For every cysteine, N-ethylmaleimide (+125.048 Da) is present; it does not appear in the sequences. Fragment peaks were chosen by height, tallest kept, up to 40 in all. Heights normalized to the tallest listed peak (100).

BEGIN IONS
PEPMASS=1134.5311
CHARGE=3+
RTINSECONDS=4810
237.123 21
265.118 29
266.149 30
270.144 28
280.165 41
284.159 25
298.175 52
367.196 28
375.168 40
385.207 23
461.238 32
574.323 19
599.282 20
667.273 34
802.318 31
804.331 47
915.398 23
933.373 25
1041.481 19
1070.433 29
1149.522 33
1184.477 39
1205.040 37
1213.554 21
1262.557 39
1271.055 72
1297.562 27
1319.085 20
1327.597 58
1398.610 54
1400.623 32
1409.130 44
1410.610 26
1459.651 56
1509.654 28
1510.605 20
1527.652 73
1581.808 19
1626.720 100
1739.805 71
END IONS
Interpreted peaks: y2 +CK (375.168) | y4 +YE (667.273) | y5 +H (804.331) | y6 +E (933.373) | y7 +H (1070.433) | y8 +N (1184.477) | y9 +L (1297.562) | y10 +T (1398.610) | y11 +E (1527.652) | y12 +V (1626.720) | y13 +I (1739.805) | y16^2 +DNI (1041.481) | y18^2 +TD (1149.522) | y19^2 +Q (1213.554) | y20^2 +D (1271.055) | y21^2 +I (1327.597) | y22^2 +Y (1409.130) | y23^2 +T (1459.651) | b4 (385.207) | y11-H2O (1509.654) | y11-NH3 (1510.605) | y19-NH3^2 (1205.040) | y20-NH3^2 (1262.557) | y21-NH3^2 (1319.085) | y22-NH3^2 (1400.623) | b3-H2O (270.144) | b4-H2O (367.196) | internal TY-CO (237.123) | internal TY (265.118) | internal SPV-H2O (266.149) | internal PVT-H2O (280.165) | internal SPV (284.159) | internal PVT (298.175) | internal PVTY (461.238) | internal PVTYI (574.323)
Best match: LSSPVTYIDQTDDNIIVETLNHEHYECK
Est. probability: 0.99
Calculated monoisotopic mass: 3400.5769 Da
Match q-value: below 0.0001
Protein match: Amine oxidase [flavin-containing] A (Maoa, P21396)
Taxon: Rattus norvegicus
Residues the ladder does not order: L1-P4, T11-D12, D13-I15, Y25-E26, C27-K28

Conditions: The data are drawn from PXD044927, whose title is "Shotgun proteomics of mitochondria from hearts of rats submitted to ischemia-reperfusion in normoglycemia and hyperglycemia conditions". The biological source of the sample is Rattus norvegicus. The sample: material: cardiac mitochondria; treatment: ex vivo ischemia-reperfusion; medium: hyperglycemic Krebs-Henseleit buffer. The sample was digested using trypsin. The data come from Q Exactive HF.